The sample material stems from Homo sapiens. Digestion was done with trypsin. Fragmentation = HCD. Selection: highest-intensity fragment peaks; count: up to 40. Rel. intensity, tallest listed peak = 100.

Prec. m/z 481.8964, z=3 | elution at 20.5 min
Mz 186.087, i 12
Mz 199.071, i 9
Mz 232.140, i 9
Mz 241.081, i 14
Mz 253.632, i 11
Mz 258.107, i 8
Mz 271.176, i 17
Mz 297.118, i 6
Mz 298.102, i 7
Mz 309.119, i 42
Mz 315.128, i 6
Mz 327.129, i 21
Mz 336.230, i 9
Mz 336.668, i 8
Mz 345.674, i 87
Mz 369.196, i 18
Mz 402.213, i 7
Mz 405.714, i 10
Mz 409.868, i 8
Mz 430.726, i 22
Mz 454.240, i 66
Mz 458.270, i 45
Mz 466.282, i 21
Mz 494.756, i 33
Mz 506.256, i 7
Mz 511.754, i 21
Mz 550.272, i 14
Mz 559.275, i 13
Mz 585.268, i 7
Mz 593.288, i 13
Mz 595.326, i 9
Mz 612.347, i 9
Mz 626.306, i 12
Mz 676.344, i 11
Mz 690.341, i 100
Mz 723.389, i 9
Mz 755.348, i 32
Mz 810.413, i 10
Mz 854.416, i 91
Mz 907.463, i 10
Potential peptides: {"[Gln->pyro-Glu]-QSQEGAGLPSHHGR": "99%"}
PTMs: cyclisation to pyroglutamate on the N-terminus | Theoretical neutral mass: 1442.6651 Da | Precursor error: +1.6 ppm | Explained intensity: 52% | Species: Homo sapiens | Stretches of unproven order: Q1-S2, G5-A6, G13-R14
Fragment annotation: y2+ at 232.140, y3+ at 369.196, y4+ at 506.256, y4++ at 253.632, y5+ at 593.288, y6+ at 690.341, y6++ at 345.674, y7++ at 402.213, y8++ at 430.726, y10++ at 494.756, y11++ at 559.275, b2+ at 199.071, b3+ at 327.129, y6-H2O++ at 336.668, y11-H2O++ at 550.272, b3-H2O+ at 309.119, int. GAG at 186.087, int. QE at 258.107, int. QEG-H2O at 297.118, int. QEG at 315.128